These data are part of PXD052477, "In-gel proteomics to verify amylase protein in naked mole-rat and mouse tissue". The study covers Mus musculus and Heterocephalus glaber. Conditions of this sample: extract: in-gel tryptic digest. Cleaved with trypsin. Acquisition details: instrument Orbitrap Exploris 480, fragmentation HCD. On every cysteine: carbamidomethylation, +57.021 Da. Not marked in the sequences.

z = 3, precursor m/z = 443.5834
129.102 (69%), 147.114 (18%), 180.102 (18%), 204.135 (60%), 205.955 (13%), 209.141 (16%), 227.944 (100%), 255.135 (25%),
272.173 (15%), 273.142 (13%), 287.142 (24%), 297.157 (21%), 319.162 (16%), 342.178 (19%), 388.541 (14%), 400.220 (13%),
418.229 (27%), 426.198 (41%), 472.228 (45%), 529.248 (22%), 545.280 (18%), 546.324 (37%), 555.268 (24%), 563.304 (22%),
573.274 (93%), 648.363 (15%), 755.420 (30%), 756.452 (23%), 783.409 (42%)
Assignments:
mz,ion
129.102,y1-H2O
147.114,y1
204.135,y2
287.142,b5^2
319.162,y3
400.220,y4-H2O
418.229,y4
472.228,b4
545.280,a5
546.324,y5
555.268,b5-H2O
563.304,b10^2
573.274,b5
755.420,a7
756.452,y7
783.409,b7
Plausible peptides: {"NRSNTPIKVDGK": "confident, 99%"}
Modifications: none
Mass error: +5.7 ppm
Bonds covered: 7 of 11
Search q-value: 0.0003
Observed mass: 1327.728 Da
Stretches of unproven order: N1-N4, P6-I7